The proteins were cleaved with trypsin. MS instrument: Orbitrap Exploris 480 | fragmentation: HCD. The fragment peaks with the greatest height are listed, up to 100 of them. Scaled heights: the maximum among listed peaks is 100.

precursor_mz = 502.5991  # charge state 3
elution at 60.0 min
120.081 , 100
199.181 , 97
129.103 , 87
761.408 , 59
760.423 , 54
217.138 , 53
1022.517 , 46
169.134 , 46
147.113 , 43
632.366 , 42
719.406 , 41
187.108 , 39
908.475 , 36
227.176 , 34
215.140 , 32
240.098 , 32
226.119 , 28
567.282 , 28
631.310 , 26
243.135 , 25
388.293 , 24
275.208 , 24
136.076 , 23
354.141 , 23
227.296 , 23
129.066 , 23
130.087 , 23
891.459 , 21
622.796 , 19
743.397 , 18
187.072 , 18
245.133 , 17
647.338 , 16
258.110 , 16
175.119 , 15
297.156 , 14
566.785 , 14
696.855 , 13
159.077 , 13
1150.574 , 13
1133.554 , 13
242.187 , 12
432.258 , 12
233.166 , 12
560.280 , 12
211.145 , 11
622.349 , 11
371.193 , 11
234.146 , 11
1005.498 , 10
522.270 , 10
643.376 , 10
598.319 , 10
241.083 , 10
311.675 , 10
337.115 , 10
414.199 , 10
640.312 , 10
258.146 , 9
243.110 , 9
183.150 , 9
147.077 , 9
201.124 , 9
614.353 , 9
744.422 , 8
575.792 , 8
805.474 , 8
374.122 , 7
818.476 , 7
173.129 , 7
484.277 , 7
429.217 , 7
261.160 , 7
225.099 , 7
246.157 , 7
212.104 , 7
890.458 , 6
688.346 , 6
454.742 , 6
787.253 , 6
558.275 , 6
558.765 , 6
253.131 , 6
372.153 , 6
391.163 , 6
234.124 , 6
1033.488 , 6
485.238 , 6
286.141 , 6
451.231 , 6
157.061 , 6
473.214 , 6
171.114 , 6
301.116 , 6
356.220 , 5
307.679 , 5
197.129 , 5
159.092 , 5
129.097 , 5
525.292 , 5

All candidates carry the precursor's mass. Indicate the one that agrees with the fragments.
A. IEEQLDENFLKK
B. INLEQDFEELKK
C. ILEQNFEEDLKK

Result: C, ILEQNFEEDLKK. Count of matched b and y ions: 5 for A, 7 for B and 16 for C.

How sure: 0.99
Peak identities:
- 147.113: y_1 +K
- 275.208: y_2 +K
- 388.293: y_3 +L
- 632.366: y_5 +ED
- 761.408: y_6 +E
- 908.475: y_7 +F
- 454.742: y_7^2
- 1022.517: y_8 +N
- 1150.574: y_9 +Q
- 575.792: y_9^2
- 640.312: y_10^2 +E
- 696.855: y_11^2 +L
- 227.176: b_2 +IL
- 356.220: b_3 +E
- 484.277: b_4 +Q
- 598.319: b_5 +N
- 129.103: y_1-H2O
- 130.087: y_1-NH3
- 614.353: y_5-H2O
- 307.679: y_5-H2O^2
- 743.397: y_6-H2O
- 890.458: y_7-H2O
- 1005.498: y_8-NH3
- 1133.554: y_9-NH3
- 566.785: y_9-H2O^2
- 567.282: y_9-NH3^2
- 631.310: y_10-H2O^2
- 688.346: y_11-NH3^2
- 199.181: a_2
- 215.140: internal-LE-CO
- 240.098: internal-EQ-H2O
- 242.187: internal-LK
- 243.110: internal-QN
- 243.135: internal-LE
- 258.110: internal-EQ
- 354.141: internal-EQN-H2O
- 371.193: internal-LEQ
- 372.153: internal-EQN
- 374.122: internal-EED
- 391.163: internal-NFE
- 485.238: internal-LEQN
- 120.081: immonium F